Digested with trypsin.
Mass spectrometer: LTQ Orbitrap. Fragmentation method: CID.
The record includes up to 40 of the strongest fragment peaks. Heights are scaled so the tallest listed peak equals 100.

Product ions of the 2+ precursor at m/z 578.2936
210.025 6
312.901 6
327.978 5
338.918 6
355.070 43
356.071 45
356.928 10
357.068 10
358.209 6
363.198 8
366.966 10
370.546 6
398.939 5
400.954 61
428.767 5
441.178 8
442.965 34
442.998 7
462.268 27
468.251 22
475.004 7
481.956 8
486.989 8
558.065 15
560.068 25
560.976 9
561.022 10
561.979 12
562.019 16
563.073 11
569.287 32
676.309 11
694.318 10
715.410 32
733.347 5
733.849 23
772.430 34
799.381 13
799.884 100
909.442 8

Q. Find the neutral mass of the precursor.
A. The expression (m/z − 1.00728) × 2 evaluates to 1154.573 Da.

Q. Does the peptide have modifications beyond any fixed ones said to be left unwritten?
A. Nope.

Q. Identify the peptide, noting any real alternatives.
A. YGYGPGVVTSR
Confidence: 0.99

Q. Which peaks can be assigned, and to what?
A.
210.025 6 ?
312.901 6 ?
327.978 5 ?
338.918 6 ?
355.070 43 ?
356.071 45 ?
356.928 10 ?
357.068 10 ?
358.209 6 y7 2+
363.198 8 y3
366.966 10 ?
370.546 6 ?
398.939 5 ?
400.954 61 ?
428.767 5 ?
441.178 8 b4
442.965 34 ?
442.998 7 ?
462.268 27 y4
468.251 22 y9 2+
475.004 7 ?
481.956 8 ?
486.989 8 ?
558.065 15 ?
560.068 25 ?
560.976 9 ?
561.022 10 ?
561.979 12 ?
562.019 16 ?
563.073 11 ?
569.287 32 precursor-H2O 2+
676.309 11 b7-H2O
694.318 10 b7
715.410 32 y7
733.347 5 ?
733.849 23 ?
772.430 34 y8
799.381 13 ?
799.884 100 ?
909.442 8 ?

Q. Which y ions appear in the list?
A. y3, y4, y7, y8 and y9.

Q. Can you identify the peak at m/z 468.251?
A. m/z 468.251: y9 2+, the last 9 residues (YGPGVVTSR), charge 2+.